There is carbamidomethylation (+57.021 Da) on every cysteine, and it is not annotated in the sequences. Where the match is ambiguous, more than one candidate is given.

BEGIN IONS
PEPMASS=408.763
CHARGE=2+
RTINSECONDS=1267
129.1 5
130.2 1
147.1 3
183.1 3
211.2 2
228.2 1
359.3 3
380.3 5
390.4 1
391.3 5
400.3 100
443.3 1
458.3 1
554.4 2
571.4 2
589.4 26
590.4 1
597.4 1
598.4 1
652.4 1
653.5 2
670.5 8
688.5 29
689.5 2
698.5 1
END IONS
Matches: {"KVTELVK": 0.99}
Modified residues: none
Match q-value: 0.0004
Neutral mass: 815.511 Da
Residues whose order the peaks leave open: T3-E4, L5-V6
Fragment matches:
mz,ion
147.1,y1
359.3,y3
589.4,y5
688.5,y6
458.3,b4
129.1,y1-18
211.2,b2-17
554.4,b5-17
652.4,b6-18
653.5,b6-17
590.4,y5+i
689.5,y6+i

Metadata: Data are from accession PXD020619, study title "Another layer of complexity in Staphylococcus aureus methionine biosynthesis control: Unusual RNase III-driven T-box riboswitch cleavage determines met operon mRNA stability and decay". organism=Staphylococcus aureus subsp. aureus str. Newman. Proteolysis was carried out with trypsin. Fragmented using CID. The fragment scans are low resolution (about ±0.5 m/z).